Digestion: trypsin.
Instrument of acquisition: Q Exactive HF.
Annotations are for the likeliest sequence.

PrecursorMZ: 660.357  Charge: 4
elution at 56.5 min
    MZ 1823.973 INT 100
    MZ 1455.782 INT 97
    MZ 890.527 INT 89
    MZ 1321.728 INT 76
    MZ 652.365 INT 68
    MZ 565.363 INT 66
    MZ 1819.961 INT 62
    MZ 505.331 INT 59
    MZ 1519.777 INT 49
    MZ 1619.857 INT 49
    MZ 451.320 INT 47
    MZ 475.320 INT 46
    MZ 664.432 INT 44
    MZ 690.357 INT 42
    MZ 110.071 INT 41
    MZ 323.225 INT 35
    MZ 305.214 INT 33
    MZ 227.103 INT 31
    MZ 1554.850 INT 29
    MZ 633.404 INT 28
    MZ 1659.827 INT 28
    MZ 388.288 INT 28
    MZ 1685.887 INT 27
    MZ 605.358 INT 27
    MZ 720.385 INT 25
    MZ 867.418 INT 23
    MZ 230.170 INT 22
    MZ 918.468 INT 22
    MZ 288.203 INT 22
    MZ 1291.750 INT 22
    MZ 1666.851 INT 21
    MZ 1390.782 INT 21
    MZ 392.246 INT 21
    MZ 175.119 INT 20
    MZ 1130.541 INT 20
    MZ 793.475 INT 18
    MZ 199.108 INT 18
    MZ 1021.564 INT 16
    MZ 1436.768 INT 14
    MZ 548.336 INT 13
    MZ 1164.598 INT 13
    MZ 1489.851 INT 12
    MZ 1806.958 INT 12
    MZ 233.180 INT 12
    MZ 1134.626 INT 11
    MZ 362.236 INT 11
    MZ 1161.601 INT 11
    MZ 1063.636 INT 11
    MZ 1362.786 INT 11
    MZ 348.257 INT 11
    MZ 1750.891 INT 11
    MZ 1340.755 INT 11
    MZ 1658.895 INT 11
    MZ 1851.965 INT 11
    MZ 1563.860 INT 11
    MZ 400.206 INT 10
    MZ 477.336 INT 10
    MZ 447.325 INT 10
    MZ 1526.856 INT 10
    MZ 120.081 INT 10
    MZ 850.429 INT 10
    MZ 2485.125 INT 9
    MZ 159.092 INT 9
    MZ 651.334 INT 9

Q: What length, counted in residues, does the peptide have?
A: 15 residues long.

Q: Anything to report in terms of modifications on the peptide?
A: Yes. What should be reported: a TMTpro tag on the N-terminus, oxidation on M3, oxidation on M4, a TMTpro tag on K7 and a TMTpro tag on K15.

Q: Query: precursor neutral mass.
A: 2637.399 Da, from (m/z − 1.00728) × 4.

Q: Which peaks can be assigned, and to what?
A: y1 = 451.320; y2 = 565.363; y3 = 664.432; y4 = 793.475; y5 = 890.527; y6 = 1021.564; b1 = 392.246; b2 = 505.331; b3 = 652.365; y2-17 = 548.336; b5-64 = 850.429; a2 = 477.336; internal DGK(tmtpro) = 605.358; internal DGK(tmtpro)D = 720.385; whole tag = 305.214

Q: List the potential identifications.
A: (tmtpro)-SIM(ox)M(ox)DGK(tmtpro)DVMPEVNK(tmtpro) 95%

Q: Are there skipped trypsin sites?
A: 1 (after K7).

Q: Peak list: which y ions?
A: y1, y2, y3, y4, y5 and y6.